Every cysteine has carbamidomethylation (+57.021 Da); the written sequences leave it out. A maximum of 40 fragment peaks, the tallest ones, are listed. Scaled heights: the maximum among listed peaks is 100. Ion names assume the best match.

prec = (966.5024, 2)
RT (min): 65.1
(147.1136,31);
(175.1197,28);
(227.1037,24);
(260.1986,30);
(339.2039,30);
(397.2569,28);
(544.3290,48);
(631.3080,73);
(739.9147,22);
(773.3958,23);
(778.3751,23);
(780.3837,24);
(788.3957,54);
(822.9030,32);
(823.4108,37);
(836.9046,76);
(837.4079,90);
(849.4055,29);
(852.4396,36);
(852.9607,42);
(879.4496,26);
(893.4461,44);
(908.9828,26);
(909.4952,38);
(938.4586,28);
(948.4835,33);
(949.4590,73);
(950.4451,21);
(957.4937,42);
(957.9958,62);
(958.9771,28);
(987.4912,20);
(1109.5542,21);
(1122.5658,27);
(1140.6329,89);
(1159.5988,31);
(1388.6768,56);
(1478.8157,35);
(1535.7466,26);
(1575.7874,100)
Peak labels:
y1: 147.1136
y2: 260.1986
y3: 397.2569
y4: 544.3290
y6: 773.3958
y9: 1122.5658
y13: 1575.7874
y13^2+: 788.3957
y14^2+: 852.4396
y15^2+: 908.9828
b10: 1159.5988
b12: 1388.6768
b13: 1535.7466
b14^2+: 836.9046
b15^2+: 893.4461
b3-H2O: 339.2039
precursor-H2O^2+: 957.4937
precursor-NH3^2+: 957.9958
int PE: 227.1037
b14^2+ isotope: 837.4079
Top hit: DLKPENILVDNDFHIK with a sodium ion in place of a proton (+21.982 Da) (unlocalised)
P(correct): 90%
Protein: Receptor-interacting serine/threonine-protein kinase 1 (RIPK1, Q13546) | Position in protein: 138-153 | Species: Homo sapiens | Neutral mass: 1930.990 Da

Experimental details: The sample is from Homo sapiens. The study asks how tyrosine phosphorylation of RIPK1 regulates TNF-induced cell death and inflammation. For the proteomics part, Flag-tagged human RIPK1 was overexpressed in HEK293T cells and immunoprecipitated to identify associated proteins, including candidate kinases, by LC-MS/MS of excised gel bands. Enzymatic digestion was performed using trypsin. MS instrument: Orbitrap Fusion | fragmentation: HCD.